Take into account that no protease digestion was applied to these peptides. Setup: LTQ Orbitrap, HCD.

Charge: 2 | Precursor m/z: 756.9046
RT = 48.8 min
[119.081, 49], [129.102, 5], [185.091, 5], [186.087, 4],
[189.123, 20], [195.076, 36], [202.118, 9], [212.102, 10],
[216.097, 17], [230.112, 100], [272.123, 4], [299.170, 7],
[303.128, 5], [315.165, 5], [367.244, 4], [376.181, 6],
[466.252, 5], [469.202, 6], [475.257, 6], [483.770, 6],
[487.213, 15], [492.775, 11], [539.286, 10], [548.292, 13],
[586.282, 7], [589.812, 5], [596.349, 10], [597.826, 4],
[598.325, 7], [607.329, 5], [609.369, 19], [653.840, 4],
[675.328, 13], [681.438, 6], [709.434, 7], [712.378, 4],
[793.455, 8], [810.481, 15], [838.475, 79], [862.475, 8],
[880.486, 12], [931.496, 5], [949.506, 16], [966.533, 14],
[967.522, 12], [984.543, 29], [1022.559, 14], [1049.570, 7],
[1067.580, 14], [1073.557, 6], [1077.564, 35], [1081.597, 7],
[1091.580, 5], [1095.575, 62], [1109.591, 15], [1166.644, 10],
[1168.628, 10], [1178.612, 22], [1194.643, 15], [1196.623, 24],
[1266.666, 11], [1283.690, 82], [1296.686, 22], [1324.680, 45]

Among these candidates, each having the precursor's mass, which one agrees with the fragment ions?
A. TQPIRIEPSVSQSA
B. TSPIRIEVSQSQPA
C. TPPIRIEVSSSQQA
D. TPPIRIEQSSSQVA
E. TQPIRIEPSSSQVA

Answer: E

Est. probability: 99%
Peak annotations:
185.091 int. PS
189.123 y2
202.118 a2
212.102 b2-H2O
216.097 int. SQ
230.112 b2
272.123 int. PSS
299.170 a3
303.128 int. SSQ
315.165 int. SQV
367.244 int. PIR
487.213 int. PSSSQ
586.282 int. PSSSQV
589.812 b11-H2O++
596.349 b5
609.369 int. PIRIE
653.840 b12-H2O++
675.328 y7
681.438 a6
709.434 b6
712.378 b13++
810.481 a7
838.475 b7
1022.559 b9
1073.557 y10
1081.597 a10
1091.580 b10-H2O
1109.591 b10
1168.628 y11-H2O
1178.612 b11-H2O
1196.623 b11
1266.666 y12-NH3
1283.690 y12
1296.686 a12
1324.680 b12